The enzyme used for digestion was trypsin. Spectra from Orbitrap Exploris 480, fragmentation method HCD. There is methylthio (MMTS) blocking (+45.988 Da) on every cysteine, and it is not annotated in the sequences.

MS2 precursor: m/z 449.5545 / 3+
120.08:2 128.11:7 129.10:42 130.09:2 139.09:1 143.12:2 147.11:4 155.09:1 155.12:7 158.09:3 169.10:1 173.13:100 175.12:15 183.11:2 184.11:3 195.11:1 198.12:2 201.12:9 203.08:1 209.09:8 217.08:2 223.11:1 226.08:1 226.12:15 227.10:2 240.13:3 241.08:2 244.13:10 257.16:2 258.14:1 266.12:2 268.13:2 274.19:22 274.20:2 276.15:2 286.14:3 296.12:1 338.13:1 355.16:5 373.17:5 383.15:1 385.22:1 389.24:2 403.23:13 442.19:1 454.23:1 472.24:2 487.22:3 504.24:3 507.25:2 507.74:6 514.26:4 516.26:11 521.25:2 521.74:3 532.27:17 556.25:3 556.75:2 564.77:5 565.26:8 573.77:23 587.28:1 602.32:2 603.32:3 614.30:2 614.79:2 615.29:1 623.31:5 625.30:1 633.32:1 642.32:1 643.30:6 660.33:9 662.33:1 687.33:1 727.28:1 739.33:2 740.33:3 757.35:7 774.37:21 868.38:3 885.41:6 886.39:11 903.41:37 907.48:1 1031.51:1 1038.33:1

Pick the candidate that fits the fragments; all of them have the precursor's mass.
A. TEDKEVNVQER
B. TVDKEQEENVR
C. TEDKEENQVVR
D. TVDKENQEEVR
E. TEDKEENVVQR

TVDKENQEEVR, option D.

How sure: confident
Labelled peaks: y1-NH3 (158.09); a2 (173.13); y1 (175.12); b2-H2O (183.11); b2 (201.12); internal KE-H2O (240.13); internal DK (244.13); y2-NH3 (257.16); internal KE (258.14); y2 (274.19); internal DKE-H2O (355.16); internal DKE (373.17); y3-H2O (385.22); y3 (403.23); internal VDKE (472.24); internal DKEN (487.22); y8-H2O++ (507.25); y8-NH3++ (507.74); y4-H2O (514.26); y8++ (516.26); y4 (532.27); b5-NH3 (556.25); y9-H2O++ (564.77); y9-NH3++ (565.26); y9++ (573.77); y10-H2O++ (614.30); y10-NH3++ (614.79); y10++ (623.31); y5-H2O (642.32); y5-NH3 (643.30); y5 (660.33); b6 (687.33); y6-NH3 (757.35); y6 (774.37); y7-H2O (885.41); y7-NH3 (886.39); y7 (903.41); y8 (1031.51)